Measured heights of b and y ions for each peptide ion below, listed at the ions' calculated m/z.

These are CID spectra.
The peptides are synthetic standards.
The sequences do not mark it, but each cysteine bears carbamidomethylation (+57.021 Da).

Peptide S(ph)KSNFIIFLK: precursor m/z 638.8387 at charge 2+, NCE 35
> (260.197 : 8) (y2)
> (296.101 : 3) (b2)
> (379.168 : 1) (b6++)
> (383.133 : 1) (b3)
> (407.265 : 44) (y3)
> (435.710 : 7) (b7++)
> (447.776 : 1) (y7++)
> (491.292 : 2) (y8++)
> (497.176 : 2) (b4)
> (509.244 : 4) (b8++)
> (520.349 : 28) (y4)
> (555.340 : 21) (y9++)
> (565.786 : 4) (b9++)
> (633.433 : 5) (y5)
> (644.244 : 1) (b5)
> (757.328 : 4) (b6)
> (780.502 : 12) (y6)
> (870.412 : 12) (b7)
> (894.545 : 53) (y7)
> (981.577 : 100) (y8)
> (1017.481 : 9) (b8)
> (1130.565 : 7) (b9)

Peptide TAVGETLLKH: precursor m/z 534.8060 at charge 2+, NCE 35
> (156.077 : 11) (y1)
> (173.092 : 8) (b2)
> (272.160 : 6) (b3)
> (284.172 : 6) (y2)
> (306.197 : 1) (y5++)
> (329.182 : 2) (b4)
> (370.719 : 2) (y6++)
> (397.256 : 6) (y3)
> (399.229 : 11) (y7++)
> (448.764 : 100) (y8++)
> (457.271 : 4) (b9++)
> (458.225 : 5) (b5)
> (484.282 : 17) (y9++)
> (510.340 : 7) (y4)
> (559.272 : 2) (b6)
> (611.388 : 16) (y5)
> (672.356 : 5) (b7)
> (740.430 : 9) (y6)
> (785.440 : 12) (b8)
> (797.452 : 55) (y7)
> (896.520 : 24) (y8)
> (913.535 : 13) (b9)

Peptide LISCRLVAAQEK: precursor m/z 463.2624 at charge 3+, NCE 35
> (227.175 : 8) (b2)
> (372.215 : 1) (b6++)
> (421.749 : 7) (b7++)
> (457.775 : 17) (y8++)
> (475.251 : 1) (y4)
> (537.790 : 2) (y9++)
> (546.288 : 8) (y5)
> (581.306 : 100) (y10++)
> (637.848 : 5) (y11++)
> (645.357 : 2) (y6)

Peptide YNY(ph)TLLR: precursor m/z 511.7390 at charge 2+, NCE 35
> (175.119 : 10) (y1)
> (251.671 : 1) (y4++)
> (278.114 : 26) (b2)
> (288.203 : 15) (y2)
> (401.287 : 13) (y3)
> (430.207 : 9) (y6++)
> (502.335 : 75) (y4)
> (521.143 : 14) (b3)
> (622.191 : 5) (b4)
> (735.275 : 3) (b5)
> (745.364 : 100) (y5)
> (848.359 : 6) (b6)
> (859.407 : 28) (y6)

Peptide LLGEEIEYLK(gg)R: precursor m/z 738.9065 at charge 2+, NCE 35
> (227.175 : 3) (b2)
> (284.197 : 3) (b3)
> (413.239 : 8) (b4)
> (417.257 : 41) (y2)
> (468.269 : 3) (y6++)
> (530.341 : 35) (y3)
> (532.790 : 3) (y7++)
> (542.282 : 18) (b5)
> (597.312 : 4) (y8++)
> (625.822 : 81) (y9++)
> (651.851 : 3) (b10++)
> (655.366 : 20) (b6)
> (682.364 : 68) (y10++)
> (693.404 : 69) (y4)
> (784.409 : 14) (b7)
> (822.447 : 100) (y5)
> (935.531 : 56) (y6)
> (947.472 : 18) (b8)
> (1060.556 : 13) (b9)
> (1064.573 : 32) (y7)
> (1193.616 : 5) (y8)
> (1250.638 : 31) (y9)
> (1302.694 : 17) (b10)

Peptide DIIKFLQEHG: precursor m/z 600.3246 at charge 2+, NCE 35
> (213.098 : 11) (y2)
> (229.118 : 20) (b2)
> (342.202 : 18) (b3)
> (365.729 : 1) (b6++)
> (429.758 : 25) (b7++)
> (470.297 : 18) (b4)
> (486.269 : 52) (y8++)
> (494.279 : 5) (b8++)
> (542.811 : 23) (y9++)
> (562.809 : 90) (b9++)
> (583.283 : 37) (y5)
> (617.366 : 13) (b5)
> (730.450 : 100) (b6)
> (858.447 : 65) (y7)
> (971.531 : 18) (y8)
> (987.551 : 23) (b8)

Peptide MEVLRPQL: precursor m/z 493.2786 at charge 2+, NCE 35
> (260.160 : 1) (y2)
> (261.090 : 63) (b2)
> (357.213 : 35) (y3)
> (360.159 : 34) (b3)
> (363.702 : 3) (b6++)
> (427.758 : 56) (y7++)
> (473.243 : 9) (b4)
> (513.314 : 29) (y4)
> (626.398 : 55) (y5)
> (629.344 : 38) (b5)
> (725.467 : 100) (y6)
> (726.397 : 36) (b6)
> (854.455 : 22) (b7)

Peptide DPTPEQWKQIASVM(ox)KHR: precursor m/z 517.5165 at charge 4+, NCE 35
> (213.087 : 3) (b2)
> (312.178 : 2) (y2)
> (314.135 : 5) (b3)
> (405.233 : 1) (y10+++)
> (422.727 : 2) (y7++)
> (467.259 : 5) (y11+++)
> (479.269 : 2) (y8++)
> (543.298 : 3) (y9++)
> (552.959 : 2) (y13+++)
> (555.764 : 2) (b9++)
> (585.310 : 100) (y14+++)
> (607.345 : 2) (y10++)
> (618.993 : 35) (y15+++)
> (651.344 : 1) (y16+++)
> (764.414 : 1) (y12++)

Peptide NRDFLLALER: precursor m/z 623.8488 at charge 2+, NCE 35
> (175.119 : 6) (y1)
> (271.151 : 19) (b2)
> (304.162 : 7) (y2)
> (357.729 : 1) (y6++)
> (380.211 : 1) (b6++)
> (386.178 : 43) (b3)
> (415.730 : 4) (b7++)
> (417.246 : 13) (y3)
> (472.272 : 4) (b8++)
> (488.283 : 42) (y4)
> (533.247 : 8) (b4)
> (536.793 : 2) (b9++)
> (566.827 : 11) (y9++)
> (601.367 : 67) (y5)
> (646.331 : 16) (b5)
> (714.451 : 31) (y6)
> (759.415 : 36) (b6)
> (830.452 : 54) (b7)
> (861.519 : 93) (y7)
> (943.536 : 41) (b8)
> (976.546 : 87) (y8)
> (1072.579 : 100) (b9)

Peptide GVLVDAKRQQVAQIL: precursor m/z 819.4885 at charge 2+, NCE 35
> (245.186 : 2) (y2)
> (270.181 : 10) (b3)
> (342.208 : 1) (b7++)
> (369.250 : 6) (b4)
> (373.245 : 5) (y3)
> (444.282 : 3) (y4)
> (478.288 : 1) (y8++)
> (484.277 : 8) (b5)
> (542.335 : 7) (y9++)
> (543.350 : 6) (y5)
> (548.317 : 3) (b10++)
> (555.314 : 14) (b6)
> (577.854 : 11) (y10++)
> (597.851 : 9) (b11++)
> (633.370 : 12) (b12++)
> (635.367 : 6) (y11++)
> (671.409 : 15) (y6)
> (683.409 : 11) (b7)
> (684.902 : 22) (y12++)
> (697.399 : 51) (b13++)
> (741.444 : 16) (y13++)
> (753.941 : 100) (b14++)
> (790.978 : 10) (y14++)
> (799.467 : 8) (y7)
> (839.510 : 15) (b8)
> (955.568 : 19) (y8)
> (967.568 : 8) (b9)
> (1083.663 : 8) (y9)
> (1095.627 : 20) (b10)
> (1154.700 : 10) (y10)
> (1194.695 : 33) (b11)
> (1265.732 : 23) (b12)
> (1269.727 : 14) (y11)
> (1368.796 : 5) (y12)

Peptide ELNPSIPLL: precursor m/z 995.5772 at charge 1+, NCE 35
> (342.239 : 3) (y3)
> (357.177 : 2) (b3)
> (454.230 : 1) (b4)
> (541.262 : 4) (b5)
> (639.408 : 12) (y6)
> (654.346 : 100) (b6)
> (751.398 : 2) (b7)
> (753.451 : 4) (y7)
> (864.483 : 17) (b8)